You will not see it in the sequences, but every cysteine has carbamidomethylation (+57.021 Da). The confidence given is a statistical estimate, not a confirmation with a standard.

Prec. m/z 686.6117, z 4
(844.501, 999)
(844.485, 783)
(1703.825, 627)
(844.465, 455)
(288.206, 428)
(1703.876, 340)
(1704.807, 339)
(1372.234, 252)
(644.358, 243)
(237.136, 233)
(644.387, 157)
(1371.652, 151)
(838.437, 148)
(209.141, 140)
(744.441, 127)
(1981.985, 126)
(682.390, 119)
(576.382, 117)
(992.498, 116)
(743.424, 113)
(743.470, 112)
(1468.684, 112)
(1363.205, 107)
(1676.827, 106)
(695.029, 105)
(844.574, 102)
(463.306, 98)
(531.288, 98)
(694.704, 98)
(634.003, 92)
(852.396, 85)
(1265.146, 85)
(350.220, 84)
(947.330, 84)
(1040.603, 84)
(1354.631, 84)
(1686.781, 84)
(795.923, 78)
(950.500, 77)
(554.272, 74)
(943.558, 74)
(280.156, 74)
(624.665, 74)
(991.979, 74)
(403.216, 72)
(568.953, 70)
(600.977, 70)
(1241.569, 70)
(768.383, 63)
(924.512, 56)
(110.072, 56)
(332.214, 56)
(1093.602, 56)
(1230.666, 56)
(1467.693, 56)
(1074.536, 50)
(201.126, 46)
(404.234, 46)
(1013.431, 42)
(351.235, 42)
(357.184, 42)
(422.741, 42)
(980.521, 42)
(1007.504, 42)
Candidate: HVIIIMTDGLHNMGGNPVTVIQDIR
Confidence: high
Mods: none
Elemental formula: C119H199N35O35S2
Precursor mass error: -4.8 ppm
Cleavages seen: 12 of 24
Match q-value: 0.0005
Neutral mass: 2742.418 Da
Order taken from the database: H1-V2, M6-G9, N12-N16, T19-I21, Q22-D23, I24-R25
Fragment assignments: y2 +IR (288.206); y4 +QD (531.288); y7 +TVI (844.485); y7++ (422.741); y8 +V (943.558); y9 +P (1040.603); b2 +HV (237.136); b3 +I (350.220); b4 +I (463.306); b5 +I (576.382); b9 (980.521); b10 +L (1093.602); b11 +H (1230.666); b16 (1703.825); b17+++ +P (600.977); b18++ +V (950.500); b3-H2O (332.214); b16-NH3 (1686.781); b19-NH3++ (992.498); a2 (209.141); imm H (110.072)

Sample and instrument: Material from Mus musculus was analysed. Sample conditions: material: urine. Proteins were digested with trypsin. MS/MS acquired on TripleTOF 5600.